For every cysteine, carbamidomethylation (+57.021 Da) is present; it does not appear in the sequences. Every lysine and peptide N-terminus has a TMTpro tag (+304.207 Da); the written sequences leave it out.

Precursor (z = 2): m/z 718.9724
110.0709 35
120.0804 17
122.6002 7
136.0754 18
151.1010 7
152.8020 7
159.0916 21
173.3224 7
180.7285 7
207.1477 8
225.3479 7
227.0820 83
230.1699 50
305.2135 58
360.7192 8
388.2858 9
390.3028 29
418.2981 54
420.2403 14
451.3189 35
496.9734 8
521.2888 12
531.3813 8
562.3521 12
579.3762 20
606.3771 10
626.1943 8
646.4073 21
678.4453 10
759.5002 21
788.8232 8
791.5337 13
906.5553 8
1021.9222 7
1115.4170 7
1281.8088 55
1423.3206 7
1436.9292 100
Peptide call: LLDLVQK (prob. 50%); IIDLVQK (prob. 50%)
These differ only by I and L, which have the same mass.
Fragment assignments for the first candidate: [(305.2135, "whole tag"), (390.3028, "a1"), (418.2981, "b1"), (451.3189, "y1"), (531.3813, "b2"), (562.3521, "y2-NH3"), (579.3762, "y2"), (646.4073, "b3"), (678.4453, "y3"), (791.5337, "y4"), (906.5553, "y5"), (1436.9292, "p")]

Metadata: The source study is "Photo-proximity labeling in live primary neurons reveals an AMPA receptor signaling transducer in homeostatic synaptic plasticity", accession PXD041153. The sample originates from Rattus norvegicus. The sample: material: primary neurons. Peptides were produced with trypsin as the protease. MS/MS acquired on Orbitrap Exploris 480. These are deconvoluted peaks, so an ion of higher charge, the precursor included, can appear at its 1+ m/z.